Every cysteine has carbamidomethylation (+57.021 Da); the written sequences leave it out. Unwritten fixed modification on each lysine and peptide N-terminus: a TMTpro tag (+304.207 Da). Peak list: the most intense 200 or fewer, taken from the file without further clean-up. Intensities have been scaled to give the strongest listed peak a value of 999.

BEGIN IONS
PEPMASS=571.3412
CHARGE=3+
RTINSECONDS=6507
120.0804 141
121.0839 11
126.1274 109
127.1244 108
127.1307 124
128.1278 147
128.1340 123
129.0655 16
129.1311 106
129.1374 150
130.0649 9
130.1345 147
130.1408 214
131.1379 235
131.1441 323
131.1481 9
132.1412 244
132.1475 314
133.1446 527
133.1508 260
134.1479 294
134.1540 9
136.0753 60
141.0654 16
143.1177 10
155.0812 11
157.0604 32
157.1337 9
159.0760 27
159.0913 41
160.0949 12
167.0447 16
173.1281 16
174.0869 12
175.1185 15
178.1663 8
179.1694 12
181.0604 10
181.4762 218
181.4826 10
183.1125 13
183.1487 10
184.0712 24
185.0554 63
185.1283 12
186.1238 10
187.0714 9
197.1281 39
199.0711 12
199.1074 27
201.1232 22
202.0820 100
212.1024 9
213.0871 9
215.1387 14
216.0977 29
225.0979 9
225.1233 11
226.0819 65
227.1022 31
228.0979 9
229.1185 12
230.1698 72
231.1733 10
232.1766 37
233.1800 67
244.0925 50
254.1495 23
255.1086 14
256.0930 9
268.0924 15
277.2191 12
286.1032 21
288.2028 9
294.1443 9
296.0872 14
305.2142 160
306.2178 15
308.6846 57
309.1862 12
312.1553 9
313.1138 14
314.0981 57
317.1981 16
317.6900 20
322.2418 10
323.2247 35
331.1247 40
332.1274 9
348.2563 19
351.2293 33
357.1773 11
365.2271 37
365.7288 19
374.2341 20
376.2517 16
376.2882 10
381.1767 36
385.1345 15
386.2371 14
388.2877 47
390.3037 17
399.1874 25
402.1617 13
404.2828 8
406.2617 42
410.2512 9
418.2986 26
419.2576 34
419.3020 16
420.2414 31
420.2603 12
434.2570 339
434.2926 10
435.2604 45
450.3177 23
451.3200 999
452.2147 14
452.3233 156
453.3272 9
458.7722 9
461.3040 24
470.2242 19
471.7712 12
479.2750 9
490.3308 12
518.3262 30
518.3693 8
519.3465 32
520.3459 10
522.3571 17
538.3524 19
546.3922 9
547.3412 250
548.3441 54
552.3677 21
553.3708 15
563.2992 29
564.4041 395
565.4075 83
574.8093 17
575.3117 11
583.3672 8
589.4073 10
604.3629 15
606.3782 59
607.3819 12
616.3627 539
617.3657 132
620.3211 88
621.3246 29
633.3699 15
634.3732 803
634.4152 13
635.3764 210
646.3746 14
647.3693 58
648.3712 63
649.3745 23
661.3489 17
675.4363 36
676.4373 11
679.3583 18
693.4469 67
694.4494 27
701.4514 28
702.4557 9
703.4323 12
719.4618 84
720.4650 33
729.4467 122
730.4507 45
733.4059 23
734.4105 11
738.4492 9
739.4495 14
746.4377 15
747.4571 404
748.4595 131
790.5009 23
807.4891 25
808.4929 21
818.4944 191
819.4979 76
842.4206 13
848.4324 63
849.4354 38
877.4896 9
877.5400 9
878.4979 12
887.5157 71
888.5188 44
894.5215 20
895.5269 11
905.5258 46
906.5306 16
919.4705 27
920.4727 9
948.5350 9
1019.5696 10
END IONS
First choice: ELSLASNELK - 99%
Mass error: +0.3 ppm
Share of listed intensity explained: 78%
Bonds covered: 9 of 9
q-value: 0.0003
Source protein: Ribonuclease inhibitor (Rnh1, Q91VI7)
Position in protein: 283-292
What each peak is: 451.3200 (y(1)); 634.3732 (b(3)); 616.3627 (b(3)-H2O); 133.1446 (tag reporter); 747.4571 (b(4)); 564.4041 (y(2)); 434.2570 (b(1)); 131.1441 (tag reporter); 132.1475 (tag reporter); 134.1479 (tag reporter); 133.1508 (tag reporter); 547.3412 (b(2)); 132.1412 (tag reporter); 131.1379 (tag reporter); 130.1408 (tag reporter); 635.3764 (b(3) iso1); 818.4944 (b(5)); 305.2142 (whole tag); 452.3233 (y(1) iso1); 129.1374 (tag reporter); 130.1345 (tag reporter); 128.1278 (tag reporter); 617.3657 (b(3)-H2O iso1); 748.4595 (b(4) iso1); 127.1307 (tag reporter); 128.1340 (tag reporter); 729.4467 (b(4)-H2O); 126.1274 (tag reporter); 127.1244 (tag reporter); 129.1311 (tag reporter); 202.0820 (internal SN); 719.4618 (a(4)); 565.4075 (y(2) iso1); 819.4979 (b(5) iso1); 887.5157 (b(6)-H2O); 693.4469 (y(3)); 226.0819 (internal NE-H2O); 606.3782 (a(3)); 548.3441 (b(2) iso1); 244.0925 (internal NE); 905.5258 (b(6)); 435.2604 (b(1) iso1); 730.4507 (b(4)-H2O iso1); 888.5188 (b(6)-H2O iso1); 406.2617 (a(1)); 331.1247 (internal SNE); 675.4363 (y(3)-H2O); 720.4650 (a(4) iso1); 519.3465 (a(2)); 216.0977 (internal NE-CO); 159.0760 (internal AS); 694.4494 (y(3) iso1); 807.4891 (y(4)); 184.0712 (internal SN-H2O); 790.5009 (a(5)); 201.1232 (internal LS); 808.4929 (y(4) iso1); 894.5215 (y(5)); 906.5306 (b(6) iso1); 141.0654 (internal AS-H2O); 173.1281 (internal LS-CO); 306.2178 (whole tag iso1); 313.1138 (internal SNE-H2O); 183.1125 (internal LS-H2O); 402.1617 (internal ASNE); 607.3819 (a(3) iso1); 185.1283 (internal LA); 174.0869 (internal SN-CO); 676.4373 (y(3)-H2O iso1); 357.1773 (internal NEL); 895.5269 (y(5) iso1); 434.2926 (y(1)-NH3); 520.3459 (a(2) iso1); 1019.5696 (b(7)); 157.1337 (internal LA-CO); 948.5350 (y(6)-NH3); 877.4896 (y(5)-NH3); 332.1274 (internal SNE iso1); 546.3922 (y(2)-H2O); 131.1481 (tag reporter); 453.3272 (y(1) iso2); 134.1540 (tag reporter)

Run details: Organisms in this study: Homo sapiens and Mus musculus. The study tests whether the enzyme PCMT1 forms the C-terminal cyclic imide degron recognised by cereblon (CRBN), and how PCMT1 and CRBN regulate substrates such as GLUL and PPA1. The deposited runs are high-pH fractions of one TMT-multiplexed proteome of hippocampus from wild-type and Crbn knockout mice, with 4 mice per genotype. Recorded for this sample: run type: fraction series; material: hippocampus; tmt channels: wild type and Crbn knockout mice (4 each); fraction: 7. Protease for the digest: trypsin. Peptides were fragmented with HCD and the spectra were recorded on Orbitrap Eclipse.